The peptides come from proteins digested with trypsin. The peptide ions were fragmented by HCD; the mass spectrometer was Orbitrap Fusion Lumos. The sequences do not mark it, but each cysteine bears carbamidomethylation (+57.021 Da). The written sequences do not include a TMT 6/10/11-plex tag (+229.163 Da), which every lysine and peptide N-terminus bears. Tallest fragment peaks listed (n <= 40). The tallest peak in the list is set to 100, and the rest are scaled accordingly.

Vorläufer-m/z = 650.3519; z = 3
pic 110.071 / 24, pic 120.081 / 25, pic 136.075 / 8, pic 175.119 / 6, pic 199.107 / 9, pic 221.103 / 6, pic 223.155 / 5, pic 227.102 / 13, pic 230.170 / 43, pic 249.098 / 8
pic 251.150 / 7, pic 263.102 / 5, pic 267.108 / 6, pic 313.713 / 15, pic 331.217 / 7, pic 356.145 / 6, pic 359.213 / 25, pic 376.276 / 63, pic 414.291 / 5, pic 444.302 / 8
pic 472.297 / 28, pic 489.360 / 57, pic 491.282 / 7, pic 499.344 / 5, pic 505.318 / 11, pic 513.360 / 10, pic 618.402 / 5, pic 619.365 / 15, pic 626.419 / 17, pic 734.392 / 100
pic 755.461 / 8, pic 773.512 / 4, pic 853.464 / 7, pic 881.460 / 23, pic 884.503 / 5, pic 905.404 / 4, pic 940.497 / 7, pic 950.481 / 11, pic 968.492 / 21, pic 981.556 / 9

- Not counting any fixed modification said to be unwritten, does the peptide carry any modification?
  Negative.

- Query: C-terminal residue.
  Lysine (K)

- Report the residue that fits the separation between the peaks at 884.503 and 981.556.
  Here the gap is 97.053, a match for proline (P) with its residue mass of 97.053.

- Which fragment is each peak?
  [(376.276, "y1"), (489.360, "y2"), (626.419, "y3"), (313.713, "y3^2"), (755.461, "y4"), (884.503, "y5"), (981.556, "y6"), (491.282, "y6^2"), (359.213, "b1"), (472.297, "b2"), (619.365, "b3"), (734.392, "b4"), (881.460, "b5"), (968.492, "b6"), (950.481, "b6-H2O"), (331.217, "a1"), (444.302, "a2"), (853.464, "a5"), (940.497, "a6"), (199.107, "int. PE-CO"), (223.155, "int. HL-CO"), (227.102, "int. PE"), (249.098, "int. EH-H2O"), (251.150, "int. HL"), (263.102, "int. FD"), (267.108, "int. EH"), (356.145, "int. PEE"), (110.071, "imm. H"), (120.081, "imm. F"), (230.170, "tag ion")]

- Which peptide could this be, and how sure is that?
  EIFDFSPEEHLK (high, 99%)